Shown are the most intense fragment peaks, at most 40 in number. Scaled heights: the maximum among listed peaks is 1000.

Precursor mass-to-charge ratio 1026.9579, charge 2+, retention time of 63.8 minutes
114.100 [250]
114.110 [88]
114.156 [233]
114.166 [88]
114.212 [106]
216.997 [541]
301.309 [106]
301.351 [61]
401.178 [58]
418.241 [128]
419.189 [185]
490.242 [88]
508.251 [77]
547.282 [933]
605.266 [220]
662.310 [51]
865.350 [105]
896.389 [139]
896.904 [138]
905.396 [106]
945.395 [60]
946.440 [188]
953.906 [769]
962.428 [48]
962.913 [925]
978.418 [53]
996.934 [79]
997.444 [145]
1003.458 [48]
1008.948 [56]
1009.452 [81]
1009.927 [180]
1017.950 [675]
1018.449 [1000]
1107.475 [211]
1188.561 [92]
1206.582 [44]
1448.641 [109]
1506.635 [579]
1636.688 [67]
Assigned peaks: DER internal at 401.178; y3 at 418.241; b4 at 490.242; y4 at 547.282; b5 at 605.266; y5 at 662.310; b7 at 865.350; b14²⁺ at 896.389; b15-NH3²⁺ at 945.395; y7 at 946.440; b15²⁺ at 953.906; y15²⁺ at 962.428; prec-H2O²⁺ at 1017.950; prec-NH3²⁺ at 1018.449; b9 at 1107.475; y9 at 1188.561; y11 at 1448.641; b12 at 1506.635
Assignment: (+42.01)-SFGRDMELEHFDERDK
How sure: 0.99
PTMs: acetylation on the N-terminus | Error: +0.3 ppm | Protein match: Serine/threonine-protein kinase DCLK1 (Dclk1, Q9JLM8) | Location: 2-17 | Organism: Mus musculus

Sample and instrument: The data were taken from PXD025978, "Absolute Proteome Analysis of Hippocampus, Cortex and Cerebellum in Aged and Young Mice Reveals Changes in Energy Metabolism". The sample was taken from Mus musculus. The sample: strain: C57BL/10J; extract: SDS lysate, MED FASP LysC and trypsin digest. Cleaved with trypsin. Mass spectrometer Q Exactive HF, fragmentation HCD.